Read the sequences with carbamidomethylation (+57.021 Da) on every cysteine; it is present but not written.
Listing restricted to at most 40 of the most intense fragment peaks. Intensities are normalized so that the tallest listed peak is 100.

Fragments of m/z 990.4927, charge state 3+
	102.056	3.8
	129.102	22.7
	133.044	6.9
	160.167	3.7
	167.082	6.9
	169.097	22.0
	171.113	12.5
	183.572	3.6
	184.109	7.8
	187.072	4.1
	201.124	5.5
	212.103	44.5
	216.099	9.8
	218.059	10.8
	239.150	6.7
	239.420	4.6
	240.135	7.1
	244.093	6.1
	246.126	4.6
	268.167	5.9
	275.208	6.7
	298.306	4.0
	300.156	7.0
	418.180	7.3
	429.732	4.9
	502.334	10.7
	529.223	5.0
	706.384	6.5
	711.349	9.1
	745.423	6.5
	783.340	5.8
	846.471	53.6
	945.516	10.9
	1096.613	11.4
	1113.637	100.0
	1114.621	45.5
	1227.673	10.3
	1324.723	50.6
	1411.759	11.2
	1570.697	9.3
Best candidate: IGENDTGLNTGGVGCISPNPAVTNEVQKK
Posterior probability: 90%
Modifications: only the fixed ones | Molecular formula: C123H205N37O46S | Monoisotopic mass: 2968.4560 Da | Precursor error: +0.1 ppm | From protein: Phosphoribosylamine--glycine ligase (purD, A0A0B7GZP3)
Identified fragments: imm E at 102.056, y1-H2O at 129.102, imm C(cam) at 133.044, int PA at 169.097, b2 at 171.113, int PN-CO at 184.109, int GE at 187.072, int IS at 201.124, int PN at 212.103, int NT at 216.099, int GC at 218.059, int EN at 244.093, int PAV at 268.167, y2 at 275.208, b3 at 300.156, y4 at 502.334, b5 at 529.223, y13 2+ at 706.384, y6 at 745.423, y7 at 846.471, y10-NH3 at 1096.613, y10 at 1113.637, y11 at 1227.673, y12 at 1324.723, y13 at 1411.759

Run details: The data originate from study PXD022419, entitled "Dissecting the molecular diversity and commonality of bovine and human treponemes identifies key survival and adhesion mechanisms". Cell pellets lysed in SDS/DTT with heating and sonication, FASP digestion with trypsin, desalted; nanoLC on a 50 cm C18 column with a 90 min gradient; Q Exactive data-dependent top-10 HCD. Sample details: material: cell pellet. Protein digestion was performed with trypsin. Instrument for these spectra: Q Exactive.